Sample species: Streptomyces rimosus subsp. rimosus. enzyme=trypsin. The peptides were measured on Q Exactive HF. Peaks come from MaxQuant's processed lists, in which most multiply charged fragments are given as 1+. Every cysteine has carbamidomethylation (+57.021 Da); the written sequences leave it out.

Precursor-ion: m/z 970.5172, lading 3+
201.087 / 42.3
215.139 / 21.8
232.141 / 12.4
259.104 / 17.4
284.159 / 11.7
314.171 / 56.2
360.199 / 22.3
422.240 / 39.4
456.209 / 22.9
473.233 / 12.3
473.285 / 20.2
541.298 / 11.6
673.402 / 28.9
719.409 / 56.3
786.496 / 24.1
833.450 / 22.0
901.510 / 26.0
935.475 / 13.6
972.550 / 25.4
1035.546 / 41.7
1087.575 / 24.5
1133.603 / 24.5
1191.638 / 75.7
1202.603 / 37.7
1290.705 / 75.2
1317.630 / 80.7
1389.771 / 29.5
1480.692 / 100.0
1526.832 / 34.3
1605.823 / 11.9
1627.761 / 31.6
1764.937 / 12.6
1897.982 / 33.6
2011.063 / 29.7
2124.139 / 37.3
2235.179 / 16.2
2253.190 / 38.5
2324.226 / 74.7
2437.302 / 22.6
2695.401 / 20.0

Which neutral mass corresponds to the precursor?
2908.530 Da, calculated as (m/z − 1.00728) × 3.

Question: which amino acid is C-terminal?
Lysine (K)

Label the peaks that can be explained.
422.240: y3
719.409: y6
833.450: y7
1035.546: y9
1191.638: y11
1290.705: y12
1389.771: y13
1526.832: y14
1897.982: y17
2011.063: y18
2124.139: y19
2253.190: y20
2324.226: y21
2437.302: y22
2695.401: y25
215.139: b2
473.233: b5
1764.937: y16-H2O
2235.179: y20-H2O
284.159: b3-H2O
456.209: b5-NH3
201.087: int(AE)
259.104: int(SGN)
314.171: int(LAE)

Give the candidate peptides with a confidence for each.
1. ITSGNLAELIDQQHVVGVTTNPSIFQK - 99%

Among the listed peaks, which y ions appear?
y3, y6, y7, y9, y11, y12, y13, y14, y17, y18, y19, y20, y21, y22 and y25.

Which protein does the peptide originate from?
Transaldolase (tal2, A0ABY3ZE15), residues 25 to 51.

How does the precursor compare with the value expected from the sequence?
Compared with the calculated m/z (970.5171), the error amounts to +0.1 ppm.